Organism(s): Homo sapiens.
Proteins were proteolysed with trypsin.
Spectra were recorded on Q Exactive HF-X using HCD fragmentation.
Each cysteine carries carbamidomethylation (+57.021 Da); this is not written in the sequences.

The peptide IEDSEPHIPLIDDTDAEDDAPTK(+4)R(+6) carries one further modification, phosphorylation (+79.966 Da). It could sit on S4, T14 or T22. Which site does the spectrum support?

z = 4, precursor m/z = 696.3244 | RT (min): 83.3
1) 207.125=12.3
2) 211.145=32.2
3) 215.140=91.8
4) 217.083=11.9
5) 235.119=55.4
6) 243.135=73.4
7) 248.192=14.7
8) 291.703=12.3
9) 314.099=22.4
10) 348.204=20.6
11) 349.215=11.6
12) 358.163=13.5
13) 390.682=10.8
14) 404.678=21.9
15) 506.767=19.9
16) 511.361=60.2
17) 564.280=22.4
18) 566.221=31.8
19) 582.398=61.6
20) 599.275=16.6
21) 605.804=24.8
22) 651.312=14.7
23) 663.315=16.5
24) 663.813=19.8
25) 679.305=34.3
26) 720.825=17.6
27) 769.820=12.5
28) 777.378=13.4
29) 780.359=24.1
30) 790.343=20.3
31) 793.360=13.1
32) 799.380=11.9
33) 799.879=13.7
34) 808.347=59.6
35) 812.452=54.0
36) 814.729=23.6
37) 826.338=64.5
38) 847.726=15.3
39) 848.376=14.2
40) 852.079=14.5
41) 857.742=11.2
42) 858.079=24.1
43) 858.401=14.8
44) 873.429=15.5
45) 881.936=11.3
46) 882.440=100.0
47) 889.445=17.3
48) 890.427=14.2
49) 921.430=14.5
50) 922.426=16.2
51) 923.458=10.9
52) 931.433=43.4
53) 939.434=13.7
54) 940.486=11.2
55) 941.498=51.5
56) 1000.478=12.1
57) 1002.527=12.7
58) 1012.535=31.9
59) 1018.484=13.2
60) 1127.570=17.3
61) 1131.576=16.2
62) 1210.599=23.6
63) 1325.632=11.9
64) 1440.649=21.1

Ion(s) y4 at 511.361, y5 at 582.398 and y7 at 812.452: match for T14, no match for T22. The ion evidence from b7++ at 404.678, b7 at 808.347 and y16++ at 931.433 matches a modified T14 and not a modification on S4. The modification is placed on T14, which gives IEDSEPHIPLIDDT(ph)DAEDDAPTK(+4)R(+6).

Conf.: very high
Annotation: 207.125 int. PH-CO; 211.145 int. IP; 215.140 a2; 217.083 int. SE; 235.119 int. PH; 243.135 b2; 291.703 y5++; 348.204 int. PHI; 349.215 y6++; 358.163 b3; 404.678 b7++; 506.767 y9++; 511.361 y4; 564.280 y10++; 582.398 y5; 605.804 y11-H3PO4++; 663.315 y12-H3PO4++; 663.813 y12-H3PO4++ iso1; 720.825 y13-H3PO4++; 769.820 y13++; 777.378 y14-H3PO4++; 780.359 a7; 790.343 b7-H2O; 808.347 b7; 812.452 y7; 882.440 y16-H3PO4++; 921.430 b8; 922.426 y16-H2O++; 931.433 y16++; 941.498 y8; 1000.478 b9-H2O; 1012.535 y9; 1018.484 b9; 1127.570 y10; 1131.576 b10; 1210.599 y11-H3PO4; 1325.632 y12-H3PO4; 1440.649 y13-H3PO4